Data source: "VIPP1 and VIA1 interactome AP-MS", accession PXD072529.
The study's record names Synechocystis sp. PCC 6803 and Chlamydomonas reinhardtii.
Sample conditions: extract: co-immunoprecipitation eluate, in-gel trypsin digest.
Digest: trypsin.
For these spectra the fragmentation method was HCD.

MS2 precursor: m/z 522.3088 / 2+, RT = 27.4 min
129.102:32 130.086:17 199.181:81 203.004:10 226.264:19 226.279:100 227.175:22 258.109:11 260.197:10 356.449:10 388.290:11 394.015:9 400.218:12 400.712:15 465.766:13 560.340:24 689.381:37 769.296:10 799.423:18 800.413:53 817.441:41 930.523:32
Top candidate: ILQEGDKIK
Match probability: 0.99
Modifications: none | Precursor error: +0.8 ppm | Backbone bonds with an ion: 6 of 8 | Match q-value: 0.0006 | Protein match: Ribosomal protein S1 homologue (S1, Q70DX8) | Protein positions: 353-361 | Species: Chlamydomonas reinhardtii | Measured neutral mass: 1042.603 Da
Annotated peaks:
129.102 → y(1)-H2O
130.086 → y(1)-NH3
199.181 → a(2)
227.175 → b(2)
258.109 → QE internal
260.197 → y(2)
388.290 → y(3)
400.218 → y(7)-H2O^2
400.712 → y(7)-NH3^2
465.766 → y(8)^2
560.340 → y(5)
689.381 → y(6)
799.423 → y(7)-H2O
800.413 → y(7)-NH3
817.441 → y(7)
930.523 → y(8)